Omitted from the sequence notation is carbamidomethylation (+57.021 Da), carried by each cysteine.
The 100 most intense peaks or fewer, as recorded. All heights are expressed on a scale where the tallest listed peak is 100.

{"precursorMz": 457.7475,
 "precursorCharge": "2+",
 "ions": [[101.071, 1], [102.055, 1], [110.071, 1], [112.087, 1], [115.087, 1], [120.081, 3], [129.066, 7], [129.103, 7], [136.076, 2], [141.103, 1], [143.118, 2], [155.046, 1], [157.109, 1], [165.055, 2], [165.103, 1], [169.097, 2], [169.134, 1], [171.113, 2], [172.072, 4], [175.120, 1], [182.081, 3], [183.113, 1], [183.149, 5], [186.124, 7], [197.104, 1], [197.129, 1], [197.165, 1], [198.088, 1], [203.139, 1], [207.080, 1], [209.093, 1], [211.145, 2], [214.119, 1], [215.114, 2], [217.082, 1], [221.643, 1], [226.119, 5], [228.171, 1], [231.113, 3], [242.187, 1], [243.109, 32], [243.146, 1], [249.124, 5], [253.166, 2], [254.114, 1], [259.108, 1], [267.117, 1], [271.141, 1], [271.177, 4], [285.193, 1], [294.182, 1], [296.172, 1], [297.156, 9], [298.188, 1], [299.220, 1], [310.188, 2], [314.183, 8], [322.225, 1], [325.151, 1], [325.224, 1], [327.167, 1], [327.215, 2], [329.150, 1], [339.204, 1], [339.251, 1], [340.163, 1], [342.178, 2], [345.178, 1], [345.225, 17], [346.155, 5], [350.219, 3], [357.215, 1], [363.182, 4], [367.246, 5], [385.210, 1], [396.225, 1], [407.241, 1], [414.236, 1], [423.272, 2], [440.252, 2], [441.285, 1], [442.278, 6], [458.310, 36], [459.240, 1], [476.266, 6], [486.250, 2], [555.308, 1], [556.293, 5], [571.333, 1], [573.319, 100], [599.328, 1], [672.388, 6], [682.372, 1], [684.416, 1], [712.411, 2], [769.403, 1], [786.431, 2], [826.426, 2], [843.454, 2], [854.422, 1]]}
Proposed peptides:
* AGNVPIRGM: 99%
Monoisotopic mass: 913.4804 Da
Intensity explained: 58%
Backbone bonds with an ion: 7 of 8
Organism: Caenorhabditis elegans
Peptide ends: one end was not made by the enzyme
Order taken from the database: G8-M9
Fragment matches: y2 at 207.08, y3 at 363.18, y4 at 476.27, y5 at 573.32, y6 at 672.39, y7 at 786.43, y8 at 843.45, b2 at 129.07, b3 at 243.11, b4 at 342.18, y3-NH3 at 346.16, y5-NH3 at 556.29, y7-NH3 at 769.40, y7-NH3++ at 385.21, y8-NH3 at 826.43, b4-NH3 at 325.15, a2 at 101.07, a3 at 215.11, a4 at 314.18, internal VP-CO at 169.13, internal GN at 172.07, internal PI-CO at 183.15, internal NV-CO at 186.12, internal VP at 197.13, internal PI at 211.15, internal NV at 214.12, internal GNV at 271.14, internal IRG at 327.22, internal PIR at 367.25, R-NH3 immonium at 112.09

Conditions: The sample was obtained from Caenorhabditis elegans. Proteolytic enzyme: chymotrypsin.